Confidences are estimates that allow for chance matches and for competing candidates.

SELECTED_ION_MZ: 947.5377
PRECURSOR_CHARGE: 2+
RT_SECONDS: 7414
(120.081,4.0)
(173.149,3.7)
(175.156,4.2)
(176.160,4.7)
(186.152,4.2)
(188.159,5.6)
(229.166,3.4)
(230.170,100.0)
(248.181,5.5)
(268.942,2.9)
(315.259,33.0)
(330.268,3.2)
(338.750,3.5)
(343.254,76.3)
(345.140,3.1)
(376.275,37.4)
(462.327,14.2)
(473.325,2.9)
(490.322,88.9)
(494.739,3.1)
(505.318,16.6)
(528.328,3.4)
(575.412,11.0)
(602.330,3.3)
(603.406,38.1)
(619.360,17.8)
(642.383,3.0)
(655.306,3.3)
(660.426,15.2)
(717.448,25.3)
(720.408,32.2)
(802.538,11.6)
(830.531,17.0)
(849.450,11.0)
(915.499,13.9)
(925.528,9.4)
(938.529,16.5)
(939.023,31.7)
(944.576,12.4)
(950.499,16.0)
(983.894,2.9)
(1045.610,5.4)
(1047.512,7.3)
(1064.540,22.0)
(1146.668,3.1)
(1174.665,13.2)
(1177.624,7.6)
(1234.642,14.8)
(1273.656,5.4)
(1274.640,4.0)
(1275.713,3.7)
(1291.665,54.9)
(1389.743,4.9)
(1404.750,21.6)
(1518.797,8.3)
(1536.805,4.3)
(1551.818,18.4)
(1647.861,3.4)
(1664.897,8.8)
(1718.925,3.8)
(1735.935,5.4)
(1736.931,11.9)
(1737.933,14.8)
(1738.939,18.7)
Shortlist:
  [TMT6plex]-LFIGGLNTETNEK[TMT6plex]: 99%
Modifications: a TMT 6/10/11-plex tag on the N-terminus and a TMT 6/10/11-plex tag on K13 | Formula: C79[13C]8H142N18[15N]2O26 | Share of listed intensity explained: 84% | Cleavages seen: 12 of 12 | Measured neutral mass: 1893.061 Da | Order taken from the database: none
Peak annotations: {"immonium F": 120.081, "intact tag": 230.170, "a1": 315.259, "b1": 343.254, "int(NTE)": 345.140, "y1": 376.275, "a2": 462.327, "b2": 490.322, "y2": 505.318, "a3": 575.412, "y3-NH3": 602.330, "b3": 603.406, "y3": 619.360, "b4": 660.426, "b5": 717.448, "y4": 720.408, "a6": 802.538, "b6": 830.531, "y5": 849.450, "p-H2O²⁺": 938.529, "p-NH3²⁺": 939.023, "b7": 944.576, "y6": 950.499, "y7-NH3": 1047.512, "y7": 1064.540, "a9": 1146.668, "b9": 1174.665, "y8": 1177.624, "y9": 1234.642, "y10-H2O": 1273.656, "y10-NH3": 1274.640, "b10": 1275.713, "y10": 1291.665, "b11": 1389.743, "y11": 1404.750, "b12": 1518.797, "y12": 1551.818}

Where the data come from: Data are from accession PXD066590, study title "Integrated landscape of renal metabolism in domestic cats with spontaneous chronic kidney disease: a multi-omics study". Sample organism: Felis catus. Recorded for this sample: material: kidney cortex. The sample was digested using trypsin. Measurements were performed with Orbitrap Fusion Lumos as the instrument.